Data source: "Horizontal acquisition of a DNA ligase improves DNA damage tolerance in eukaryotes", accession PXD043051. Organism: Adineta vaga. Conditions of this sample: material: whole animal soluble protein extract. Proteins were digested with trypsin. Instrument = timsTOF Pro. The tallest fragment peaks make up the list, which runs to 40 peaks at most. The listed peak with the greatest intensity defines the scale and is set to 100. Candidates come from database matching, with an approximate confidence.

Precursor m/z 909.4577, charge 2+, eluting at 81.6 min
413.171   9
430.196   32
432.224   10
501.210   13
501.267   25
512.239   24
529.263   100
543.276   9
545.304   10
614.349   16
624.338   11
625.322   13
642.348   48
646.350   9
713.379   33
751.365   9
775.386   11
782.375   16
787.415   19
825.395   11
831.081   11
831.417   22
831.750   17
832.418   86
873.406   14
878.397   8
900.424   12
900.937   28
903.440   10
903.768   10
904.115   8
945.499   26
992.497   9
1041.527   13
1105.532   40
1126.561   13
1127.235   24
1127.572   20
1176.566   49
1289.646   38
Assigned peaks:
413.171  b4-NH3
430.196  b4
432.224  y3
501.267  a5
512.239  b5-NH3
529.263  b5
545.304  y4
614.349  a6
624.338  b6-H2O
625.322  b6-NH3
642.348  b6
646.350  y5
713.379  b7
775.386  y6
832.418  y7
873.406  b8
900.937  parent-NH3++
945.499  y8
1105.532  y9
1176.566  y10
1289.646  y11
Matches:
- TDVNVIAC(cam)IGETLQER [99%]
Modifications: carbamidomethylation on C8
Theoretical neutral mass: 1816.8989 Da
Precursor mass error: +1.1 ppm
Observed mass: 1816.901 Da